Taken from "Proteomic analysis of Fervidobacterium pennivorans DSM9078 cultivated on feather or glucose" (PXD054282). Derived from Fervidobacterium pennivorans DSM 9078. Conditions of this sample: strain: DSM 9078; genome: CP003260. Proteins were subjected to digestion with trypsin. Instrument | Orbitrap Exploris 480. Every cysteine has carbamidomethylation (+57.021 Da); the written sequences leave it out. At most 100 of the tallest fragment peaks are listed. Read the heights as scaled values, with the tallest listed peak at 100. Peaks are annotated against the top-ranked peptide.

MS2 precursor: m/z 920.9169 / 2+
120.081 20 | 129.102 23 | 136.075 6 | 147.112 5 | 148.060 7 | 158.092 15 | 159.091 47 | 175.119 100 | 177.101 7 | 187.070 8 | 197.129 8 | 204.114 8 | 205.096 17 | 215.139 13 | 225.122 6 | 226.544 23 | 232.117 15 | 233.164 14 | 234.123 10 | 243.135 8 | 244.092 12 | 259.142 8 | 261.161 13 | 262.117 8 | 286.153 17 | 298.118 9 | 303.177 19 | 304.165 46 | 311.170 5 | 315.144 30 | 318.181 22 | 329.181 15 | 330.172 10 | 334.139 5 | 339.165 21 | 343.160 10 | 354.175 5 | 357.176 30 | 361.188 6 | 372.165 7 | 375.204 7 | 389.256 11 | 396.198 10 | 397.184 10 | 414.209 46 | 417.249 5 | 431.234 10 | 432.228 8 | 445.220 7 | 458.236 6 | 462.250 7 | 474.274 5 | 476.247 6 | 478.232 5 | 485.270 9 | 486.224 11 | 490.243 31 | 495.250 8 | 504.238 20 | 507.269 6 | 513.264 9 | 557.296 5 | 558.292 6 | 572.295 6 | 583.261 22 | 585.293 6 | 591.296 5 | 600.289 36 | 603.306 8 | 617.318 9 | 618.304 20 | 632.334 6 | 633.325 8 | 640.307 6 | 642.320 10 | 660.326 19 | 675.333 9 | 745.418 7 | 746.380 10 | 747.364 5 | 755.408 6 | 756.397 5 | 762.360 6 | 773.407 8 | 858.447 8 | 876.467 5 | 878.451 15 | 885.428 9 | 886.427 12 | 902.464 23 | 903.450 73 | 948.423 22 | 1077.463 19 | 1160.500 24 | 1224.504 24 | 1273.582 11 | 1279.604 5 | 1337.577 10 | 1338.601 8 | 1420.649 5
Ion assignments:
- y1 +R, 175.119
- y5, 633.325
- y6 +E, 762.360
- y8 +GE, 948.423
- y9 +E, 1077.463
- y10 +M[+15.9949], 1224.504
- y11 +I, 1337.577
- b2 +EI, 243.135
- b3 +N, 357.176
- b4 +F, 504.238
- b5 +I, 617.318
- y1-NH3, 158.092
- y10-CH4SO, 1160.500
- y11-CH4SO, 1273.582
- y12-CH4SO, 1420.649
- b2-H2O, 225.122
- b3-H2O, 339.165
- b8-CH4SO, 886.427
- a2, 215.139
- a3, 329.181
- a4, 476.247
- int. INF, 375.204
- immonium F, 120.081
Best match: EINFIM[+15.9949]EGEETELDR (confidence 0.99)
PTMs: oxidation on M6 | Molecular formula: C77H121N19O31S | Theoretical neutral mass: 1839.8197 Da | Matched intensity: 30% | Cleavages seen: 9 of 14 | Organism: Fervidobacterium pennivorans | Residues the ladder does not order: E1-I2, G8-E9, T11-D14